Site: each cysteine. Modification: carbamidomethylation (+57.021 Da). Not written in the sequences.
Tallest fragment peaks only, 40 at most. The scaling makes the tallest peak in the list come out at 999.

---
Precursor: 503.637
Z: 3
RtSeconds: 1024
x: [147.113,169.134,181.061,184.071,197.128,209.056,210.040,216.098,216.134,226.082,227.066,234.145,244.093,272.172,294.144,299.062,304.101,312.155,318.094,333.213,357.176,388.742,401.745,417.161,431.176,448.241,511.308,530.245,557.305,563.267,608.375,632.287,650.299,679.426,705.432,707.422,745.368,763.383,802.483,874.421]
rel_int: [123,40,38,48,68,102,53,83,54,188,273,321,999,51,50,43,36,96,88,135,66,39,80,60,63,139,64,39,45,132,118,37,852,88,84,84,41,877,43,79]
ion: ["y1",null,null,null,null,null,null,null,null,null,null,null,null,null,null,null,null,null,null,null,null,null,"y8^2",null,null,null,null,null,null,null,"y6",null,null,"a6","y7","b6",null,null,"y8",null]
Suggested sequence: RPEKPVPPPPPVAK [90%]
Elemental formula: C71H117N19O17 | Calculated mass: 1507.8875 Da | Matched intensity: 10% | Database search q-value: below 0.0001
Probable second peptide in the scan: DQLSDDVSK (2+, m/z 503.74): 234.145 = y2 | 244.093 = b2 | 333.213 = y3 | 357.176 = b3 | 448.241 = y4 | 563.267 = y5 | 650.299 = y6 | 763.383 = y7

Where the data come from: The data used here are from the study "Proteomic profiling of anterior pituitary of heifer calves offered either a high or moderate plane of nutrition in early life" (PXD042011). Species of origin: Bos taurus. Sample details: material: anterior pituitary; time: 21 weeks of age. Digestion of the proteins employed trypsin. Fragmentation by HCD; spectra measured on Q Exactive HF.